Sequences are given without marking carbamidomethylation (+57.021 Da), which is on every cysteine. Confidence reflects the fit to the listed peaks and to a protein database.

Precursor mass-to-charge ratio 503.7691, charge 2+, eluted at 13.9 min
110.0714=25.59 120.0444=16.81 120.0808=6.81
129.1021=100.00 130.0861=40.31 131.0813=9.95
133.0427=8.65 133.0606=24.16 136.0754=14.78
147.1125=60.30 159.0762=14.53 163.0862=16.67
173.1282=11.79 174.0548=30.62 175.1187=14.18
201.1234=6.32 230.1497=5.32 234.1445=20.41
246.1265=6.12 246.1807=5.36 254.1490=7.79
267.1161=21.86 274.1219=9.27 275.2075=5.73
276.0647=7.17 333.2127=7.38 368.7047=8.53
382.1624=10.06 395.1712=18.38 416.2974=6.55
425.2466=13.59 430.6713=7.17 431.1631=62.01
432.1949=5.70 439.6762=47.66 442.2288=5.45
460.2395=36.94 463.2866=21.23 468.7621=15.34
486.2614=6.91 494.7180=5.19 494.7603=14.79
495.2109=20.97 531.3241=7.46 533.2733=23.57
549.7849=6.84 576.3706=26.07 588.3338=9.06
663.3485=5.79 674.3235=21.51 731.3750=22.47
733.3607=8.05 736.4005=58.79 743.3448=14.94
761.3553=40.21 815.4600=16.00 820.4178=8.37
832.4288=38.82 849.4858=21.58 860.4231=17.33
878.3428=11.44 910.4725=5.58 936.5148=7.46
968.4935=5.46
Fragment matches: 129.1021 y1-H2O, 130.0861 y1-NH3, 147.1125 y1, 246.1807 y2, 333.2127 y3, 494.7603 parent-H2O++, 674.3235 b5, 731.3750 y6-H2O, 733.3607 a6, 743.3448 b6-H2O, 761.3553 b6, 832.4288 a7, 860.4231 b7
Best hit: TRTWESVK (prob. 90%)
Mods: none; Theoretical neutral mass: 1005.5243 Da; Bonds covered: 3 of 7; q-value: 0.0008; Source protein: ADP-sugar pyrophosphatase (NUDT5, Q9UKK9); Residues: 43-50; Taxon: Homo sapiens
Likely interfering peptide: ASLCISTKK, 2+, precursor 504.28. Ions: 159.0762 b2, 275.2075 y2, 463.2866 y4, 576.3706 y5, 736.4005 y6, 849.4858 y7, 936.5148 y8

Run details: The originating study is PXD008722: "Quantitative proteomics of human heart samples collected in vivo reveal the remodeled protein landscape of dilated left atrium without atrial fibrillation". This sample is of Homo sapiens origin. Sample details: material: right atrium biopsy; clinical group: mitral valve regurgitation; fraction: 11. The sample was digested using trypsin. Spectra were recorded on Q Exactive using HCD fragmentation.